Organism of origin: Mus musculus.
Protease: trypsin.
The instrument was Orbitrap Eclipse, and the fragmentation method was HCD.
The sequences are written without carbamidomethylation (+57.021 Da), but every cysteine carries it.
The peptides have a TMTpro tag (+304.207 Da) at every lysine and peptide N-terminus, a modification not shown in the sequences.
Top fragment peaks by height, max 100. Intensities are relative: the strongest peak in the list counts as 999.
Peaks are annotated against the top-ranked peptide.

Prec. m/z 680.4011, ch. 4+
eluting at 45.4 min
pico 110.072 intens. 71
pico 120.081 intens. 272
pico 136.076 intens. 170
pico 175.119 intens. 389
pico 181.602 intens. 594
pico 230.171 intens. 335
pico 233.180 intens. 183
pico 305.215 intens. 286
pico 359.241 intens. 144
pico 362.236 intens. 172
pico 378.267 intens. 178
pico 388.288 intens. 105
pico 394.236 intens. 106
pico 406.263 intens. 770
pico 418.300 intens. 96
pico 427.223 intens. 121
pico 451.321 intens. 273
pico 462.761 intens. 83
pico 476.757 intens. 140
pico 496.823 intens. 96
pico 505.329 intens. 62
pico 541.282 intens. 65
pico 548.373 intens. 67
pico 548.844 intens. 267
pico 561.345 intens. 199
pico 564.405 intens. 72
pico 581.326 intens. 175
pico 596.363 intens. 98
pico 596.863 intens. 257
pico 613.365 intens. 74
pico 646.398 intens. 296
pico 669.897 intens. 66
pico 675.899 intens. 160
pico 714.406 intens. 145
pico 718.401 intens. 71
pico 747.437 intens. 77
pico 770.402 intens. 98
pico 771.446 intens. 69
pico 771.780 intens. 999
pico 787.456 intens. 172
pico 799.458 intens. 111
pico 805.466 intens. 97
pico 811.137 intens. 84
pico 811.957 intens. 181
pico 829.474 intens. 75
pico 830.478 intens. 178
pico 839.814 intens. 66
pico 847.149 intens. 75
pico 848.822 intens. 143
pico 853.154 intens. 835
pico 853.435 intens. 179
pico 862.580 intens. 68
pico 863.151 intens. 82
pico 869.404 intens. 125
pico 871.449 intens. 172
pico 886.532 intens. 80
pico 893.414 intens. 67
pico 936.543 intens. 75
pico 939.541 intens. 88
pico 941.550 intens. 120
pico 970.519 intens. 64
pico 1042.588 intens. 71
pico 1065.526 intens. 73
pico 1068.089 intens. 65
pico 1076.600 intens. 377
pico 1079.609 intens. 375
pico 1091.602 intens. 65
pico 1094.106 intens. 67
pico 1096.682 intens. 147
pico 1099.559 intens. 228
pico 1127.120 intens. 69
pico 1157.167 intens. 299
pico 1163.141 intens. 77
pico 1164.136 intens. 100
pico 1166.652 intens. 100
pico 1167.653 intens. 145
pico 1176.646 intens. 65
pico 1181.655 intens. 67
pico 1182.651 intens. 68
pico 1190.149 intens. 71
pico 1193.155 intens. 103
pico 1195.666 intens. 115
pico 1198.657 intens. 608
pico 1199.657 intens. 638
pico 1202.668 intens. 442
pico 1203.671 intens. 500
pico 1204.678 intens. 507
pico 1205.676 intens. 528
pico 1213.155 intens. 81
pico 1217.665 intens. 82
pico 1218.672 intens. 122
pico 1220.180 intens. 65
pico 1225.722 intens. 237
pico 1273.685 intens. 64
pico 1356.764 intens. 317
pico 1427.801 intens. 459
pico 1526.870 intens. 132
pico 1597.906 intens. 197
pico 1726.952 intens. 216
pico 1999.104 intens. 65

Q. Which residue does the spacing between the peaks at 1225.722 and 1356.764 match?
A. The match is methionine (M): gap 131.042, residue mass 131.040.

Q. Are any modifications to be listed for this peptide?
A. No modification to report.

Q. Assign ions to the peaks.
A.
y1 175.12
y3 359.24
y5 862.58
y6++ 505.33
y7 1096.68
y7++ 548.84
y8 1225.72
y8++ 613.37
y9 1356.76
y10 1427.80
y10++ 714.41
y11 1526.87
y12 1597.91
y12++ 799.46
y13 1726.95
y16++ 1157.17
y16+++ 771.78
b1 406.26
b4++ 496.82
b5++ 561.35
b6++ 596.86
b7++ 646.40
b9++ 747.44
b10++ 811.96
b14+++ 787.46
b15+++ 811.14
b16+++ 848.82
a1 378.27
parent-H2O++++ 675.90
int PGKEAV 886.53
Imm-F 120.08
intact tag 305.22

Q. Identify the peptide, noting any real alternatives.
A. TPGKEAVAMESFAKALR, secure, 99%